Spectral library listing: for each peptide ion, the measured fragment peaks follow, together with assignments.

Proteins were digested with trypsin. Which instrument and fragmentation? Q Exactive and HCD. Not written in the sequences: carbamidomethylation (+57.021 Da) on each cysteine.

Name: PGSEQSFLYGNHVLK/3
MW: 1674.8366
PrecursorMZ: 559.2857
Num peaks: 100
101.071 4 Q immonium
103.054 3
104.053 3
110.072 14 H immonium
119.050 8
120.081 100 F immonium
127.087 6 a2
129.102 14 y1-H2O
130.087 14 y1-NH3
131.081 6
136.076 80 Y immonium
141.103 4
147.113 19 y1
155.081 8 b2
159.077 6
169.097 2
175.119 7
186.124 19
187.145 14
199.072 2 SE-H2O internal
207.113 6 SF-CO internal
214.118 6 a3
215.138 5
217.082 5 SE internal
217.137 5
235.107 7 SF internal
237.135 5 HV internal
240.098 4
242.114 7 b3
249.160 16 LY-CO internal
250.111 4
260.197 8 y2
270.624 3
272.171 5
277.155 2 LY internal
279.630 4
284.622 9
293.628 3
299.139 5
309.131 10 GNH internal
344.161 4
353.148 8 b4-H2O
359.268 5 y3
371.157 14 b4
371.240 4
388.182 8
408.198 10 GNHV internal
415.729 18 y7++
440.186 2
444.199 5
444.294 13
445.280 4
472.194 8 YGNH internal
472.273 3 y8++
481.208 4 b5-H2O
496.323 7 y4
499.215 18 b5
513.317 5
521.282 7
543.270 9
550.795 2
551.216 4
557.318 5
568.237 27 b6-H2O
571.262 21
585.280 4
586.248 32 b6
610.367 5 y5
631.356 6
645.300 4
656.353 3
659.295 4 b12++
661.355 2
667.392 47 y6
684.346 19
697.293 2
698.283 4
705.319 7 a7
715.304 14 b7-H2O
733.315 22 b7
745.382 10
771.431 5
789.900 2 y14++
790.410 6
797.426 3
812.434 2
813.431 5 y7-NH3
818.406 5 a8
828.387 3 b8-H2O
830.453 68 y7
832.475 9
840.454 9
846.403 11 b8
902.495 6
905.414 29
943.538 25 y8
960.517 7
1014.461 7
1090.597 6 y9
1177.641 4 y10
P(correct): 0.99